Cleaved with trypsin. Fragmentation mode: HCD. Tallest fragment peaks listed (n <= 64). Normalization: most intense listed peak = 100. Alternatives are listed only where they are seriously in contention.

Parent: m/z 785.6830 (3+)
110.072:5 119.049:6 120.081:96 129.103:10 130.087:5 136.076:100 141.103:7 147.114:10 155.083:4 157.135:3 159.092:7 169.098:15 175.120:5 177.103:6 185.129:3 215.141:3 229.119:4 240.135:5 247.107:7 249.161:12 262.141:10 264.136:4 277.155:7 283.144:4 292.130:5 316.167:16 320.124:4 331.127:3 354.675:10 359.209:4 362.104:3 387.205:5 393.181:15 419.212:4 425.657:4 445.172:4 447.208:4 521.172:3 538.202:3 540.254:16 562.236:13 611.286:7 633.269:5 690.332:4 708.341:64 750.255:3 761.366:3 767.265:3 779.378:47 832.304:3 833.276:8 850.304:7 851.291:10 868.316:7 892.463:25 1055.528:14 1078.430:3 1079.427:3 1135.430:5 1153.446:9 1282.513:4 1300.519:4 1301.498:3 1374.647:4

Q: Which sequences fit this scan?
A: QYN[+0.9840]MDNTLDGFYIAPAFMDK
P(correct): 95%

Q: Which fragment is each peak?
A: {"147.114": "y1", "262.141": "y2", "393.181": "y3", "540.254": "y4", "611.286": "y5", "708.341": "y6", "354.675": "y6^2", "779.378": "y7", "892.463": "y8", "1055.528": "y9", "1374.647": "y12", "292.130": "b2", "538.202": "b4", "767.265": "b6", "868.316": "b7", "1153.446": "b10", "1300.519": "b11", "129.103": "y1-H2O", "130.087": "y1-NH3", "690.332": "y6-H2O", "761.366": "y7-H2O", "521.172": "b4-NH3", "850.304": "b7-H2O", "851.291": "b7-NH3", "1135.430": "b10-H2O", "1282.513": "b11-H2O", "264.136": "a2", "141.103": "int AP-CO", "157.135": "int IA-CO", "169.098": "int AP", "185.129": "int IA", "215.141": "int TL", "229.119": "int LD", "240.135": "int APA", "249.161": "int YI-CO", "277.155": "int YI", "316.167": "int PAF", "320.124": "int DGF", "331.127": "int DNT", "362.104": "int N[+0.9840]MD", "387.205": "int APAF", "447.208": "int PAFM", "562.236": "int PAFMD", "120.081": "imm(F)", "136.076": "imm(Y)"}